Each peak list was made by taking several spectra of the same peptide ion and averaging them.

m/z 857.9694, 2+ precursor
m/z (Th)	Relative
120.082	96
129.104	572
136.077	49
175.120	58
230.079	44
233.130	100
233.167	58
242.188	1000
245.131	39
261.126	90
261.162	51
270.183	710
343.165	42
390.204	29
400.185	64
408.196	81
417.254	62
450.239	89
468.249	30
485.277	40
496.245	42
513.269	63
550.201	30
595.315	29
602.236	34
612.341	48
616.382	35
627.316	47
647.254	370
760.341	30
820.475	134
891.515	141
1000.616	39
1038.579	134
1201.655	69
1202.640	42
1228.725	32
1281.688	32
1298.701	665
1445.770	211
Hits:
1. [Carbamidomethyl]-VLFPYFAGFSQLLR (0.99)
Elemental formula: C85H123N19O19
Theoretical neutral mass: 1713.9243 Da
Intensity explained: 80%
Protein: Fatty acid oxidation complex subunit alpha (fadB, P21177)
Protein positions: 502-515
Ion assignments: 175.120 (y1) | 616.382 (y5) | 820.475 (y7) | 891.515 (y8) | 1038.579 (y9) | 1201.655 (y10) | 1298.701 (y11) | 1445.770 (y12) | 270.183 (b2) | 417.254 (b3) | 129.104 (a1) | 242.188 (a2) | 233.130 (int PY-CO) | 233.167 (int LF-CO) | 245.131 (int FP) | 261.126 (int PY) | 261.162 (int LF) | 408.196 (int FPY) | 120.082 (imm(F)) | 136.077 (imm(Y)) | 1202.640 (y10 isotope)

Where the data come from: Species: Escherichia coli. Fragmented using HCD.